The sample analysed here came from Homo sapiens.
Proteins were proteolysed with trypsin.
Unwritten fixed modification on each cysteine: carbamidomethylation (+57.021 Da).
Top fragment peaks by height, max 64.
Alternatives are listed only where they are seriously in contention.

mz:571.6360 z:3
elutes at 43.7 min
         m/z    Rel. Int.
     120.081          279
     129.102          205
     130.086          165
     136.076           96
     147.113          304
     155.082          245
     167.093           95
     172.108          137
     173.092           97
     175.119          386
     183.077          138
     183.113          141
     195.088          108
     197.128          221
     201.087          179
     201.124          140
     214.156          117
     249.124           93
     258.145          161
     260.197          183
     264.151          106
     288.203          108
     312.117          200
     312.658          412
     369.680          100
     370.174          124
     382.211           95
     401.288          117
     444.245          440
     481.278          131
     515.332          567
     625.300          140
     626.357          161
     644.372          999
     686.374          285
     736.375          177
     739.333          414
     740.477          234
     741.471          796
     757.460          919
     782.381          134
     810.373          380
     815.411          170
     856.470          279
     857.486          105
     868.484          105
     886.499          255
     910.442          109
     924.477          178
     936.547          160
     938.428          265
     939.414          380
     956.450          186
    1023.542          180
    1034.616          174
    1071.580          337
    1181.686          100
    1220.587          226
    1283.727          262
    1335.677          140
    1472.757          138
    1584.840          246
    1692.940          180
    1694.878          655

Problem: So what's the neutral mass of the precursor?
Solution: Using (m/z − 1.00728) × 3, the mass is 1711.886 Da.

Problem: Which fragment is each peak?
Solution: 644.372 (y5), 757.460 (y6), 515.332 (y4), 739.333 (b6-NH3), 312.658 (b5-H2O^2+), 175.119 (y1), 939.414 (b8-NH3), 810.373 (b7-NH3), 1071.580 (y9), 938.428 (b8-H2O), 886.499 (y7), 1584.840 (y13), 956.450 (b8), 201.087 (AE internal), 736.375 (y12^2+), 626.357 (y5-H2O), 625.300 (b5-NH3), 183.077 (AE-H2O internal), 370.174 (b6-NH3^2+), 401.288 (y3), 214.156 (a2), 288.203 (y2), 264.151 (b4^2+), 868.484 (y7-H2O), 369.680 (b6-H2O^2+), 173.092 (AE-CO internal)

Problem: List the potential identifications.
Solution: QLERDNAELENLIR
Estimated probability: 0.99

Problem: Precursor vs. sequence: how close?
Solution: The error is +0.5 ppm, given a calculated m/z of 571.6357.

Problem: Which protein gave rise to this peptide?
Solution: Keratin, type I cuticular Ha1 (KRT31, Q15323), residues 76 to 89; number of other genes with the same peptide: 2.

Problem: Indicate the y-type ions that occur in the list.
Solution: y1, y2, y3, y4, y5, y6, y7, y9, y12 and y13.